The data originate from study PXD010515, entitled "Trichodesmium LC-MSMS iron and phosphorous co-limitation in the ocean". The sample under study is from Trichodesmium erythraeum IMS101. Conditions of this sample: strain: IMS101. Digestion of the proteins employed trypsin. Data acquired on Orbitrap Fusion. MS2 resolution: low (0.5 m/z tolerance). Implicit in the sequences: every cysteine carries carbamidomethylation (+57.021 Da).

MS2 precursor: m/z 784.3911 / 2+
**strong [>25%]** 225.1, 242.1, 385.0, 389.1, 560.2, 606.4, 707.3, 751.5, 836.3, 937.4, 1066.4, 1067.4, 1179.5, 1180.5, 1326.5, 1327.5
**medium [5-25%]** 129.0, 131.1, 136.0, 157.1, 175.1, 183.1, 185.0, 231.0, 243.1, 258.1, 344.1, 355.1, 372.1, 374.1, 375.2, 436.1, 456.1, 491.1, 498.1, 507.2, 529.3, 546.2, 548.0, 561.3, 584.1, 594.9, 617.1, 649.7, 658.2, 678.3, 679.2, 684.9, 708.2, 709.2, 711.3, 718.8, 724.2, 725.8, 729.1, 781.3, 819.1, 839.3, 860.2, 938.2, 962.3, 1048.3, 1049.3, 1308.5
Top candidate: IQFLETEFGEAQR
Estimated confidence: firm, 99%
Precursor mass error: -0.1 ppm; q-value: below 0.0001; Protein: Glycosyl transferase, group 1 (Tery_1360, Q116A2); Organism: Trichodesmium erythraeum; Measured neutral mass: 1566.768 Da; Residues the ladder does not order: I1-Q2, G9-E10, A11-Q12
Ions assigned:
- 1326.5: y11
- 1066.4: y9
- 242.1: b2
- 937.4: y8
- 1327.5: y11+i
- 707.3: y6
- 1179.5: y10
- 389.1: b3
- 836.3: y7
- 1067.4: y9+i
- 1180.5: y10+i
- 560.2: y5
- 225.1: b2-NH3
- 157.1: y1-H2O
- 938.2: y8+i
- 175.1: y1
- 708.2: y6+i
- 372.1: b3-NH3
- 374.1: y3
- 561.3: y5+i
- 1308.5: y11-H2O